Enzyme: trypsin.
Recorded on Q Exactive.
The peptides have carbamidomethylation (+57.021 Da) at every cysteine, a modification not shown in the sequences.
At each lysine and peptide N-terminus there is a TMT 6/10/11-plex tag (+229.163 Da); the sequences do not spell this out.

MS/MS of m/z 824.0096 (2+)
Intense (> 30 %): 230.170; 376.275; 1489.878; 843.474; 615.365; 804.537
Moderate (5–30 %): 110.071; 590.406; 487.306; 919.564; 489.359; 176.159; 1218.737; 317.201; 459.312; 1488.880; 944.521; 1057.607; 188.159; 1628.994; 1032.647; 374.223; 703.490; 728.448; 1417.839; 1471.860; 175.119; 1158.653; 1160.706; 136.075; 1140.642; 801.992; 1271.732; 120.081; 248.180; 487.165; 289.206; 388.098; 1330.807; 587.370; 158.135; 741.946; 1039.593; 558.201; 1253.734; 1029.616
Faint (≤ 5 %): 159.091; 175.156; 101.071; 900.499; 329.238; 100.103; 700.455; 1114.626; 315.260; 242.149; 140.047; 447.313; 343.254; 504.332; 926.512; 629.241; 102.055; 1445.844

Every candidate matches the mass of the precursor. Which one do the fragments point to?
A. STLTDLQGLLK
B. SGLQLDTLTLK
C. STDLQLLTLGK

Option B: SGLQLDTLTLK.

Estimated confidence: 0.99
Peak assignments:
imm Q: 101.071
cleaved tag: 230.170
LQ internal: 242.149
a1: 289.206
b1: 317.201
b2: 374.223
y1: 376.275
a3: 459.312
b3: 487.306
y2: 489.359
a4: 587.370
y3: 590.406
b4: 615.365
a5: 700.455
y4: 703.490
b5: 728.448
y5: 804.537
b6: 843.474
y6: 919.564
b7-H2O: 926.512
b7: 944.521
a8: 1029.616
y7: 1032.647
b8-H2O: 1039.593
b8: 1057.607
b9-H2O: 1140.642
b9: 1158.653
y8: 1160.706
b10-H2O: 1253.734
b10: 1271.732
y10: 1330.807